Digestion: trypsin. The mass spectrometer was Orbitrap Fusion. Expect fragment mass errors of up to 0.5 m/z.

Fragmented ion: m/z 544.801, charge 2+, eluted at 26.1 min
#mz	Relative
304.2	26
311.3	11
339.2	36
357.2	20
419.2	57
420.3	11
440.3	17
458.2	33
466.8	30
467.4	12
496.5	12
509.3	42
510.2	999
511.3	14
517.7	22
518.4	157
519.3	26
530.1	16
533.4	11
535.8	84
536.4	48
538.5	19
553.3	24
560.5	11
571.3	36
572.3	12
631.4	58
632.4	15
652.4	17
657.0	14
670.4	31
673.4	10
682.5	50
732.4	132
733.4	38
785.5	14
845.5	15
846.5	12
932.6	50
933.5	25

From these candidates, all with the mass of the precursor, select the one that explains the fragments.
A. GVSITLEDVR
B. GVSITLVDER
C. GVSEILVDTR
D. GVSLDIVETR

B - GVSITLVDER.

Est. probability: 99%
Peak labels: 304.2 is y2, 419.2 is y3, 518.4 is y4, 631.4 is y5, 732.4 is y6, 932.6 is y8, 466.8 is y8^2, 571.3 is b6, 670.4 is b7, 785.5 is b8, 339.2 is b4-H2O, 553.3 is b6-H2O, 535.8 is precursor-H2O^2, 420.3 is y3 M+1, 519.3 is y4 M+1, 572.3 is b6 M+1, 632.4 is y5 M+1, 733.4 is y6 M+1, 933.5 is y8 M+1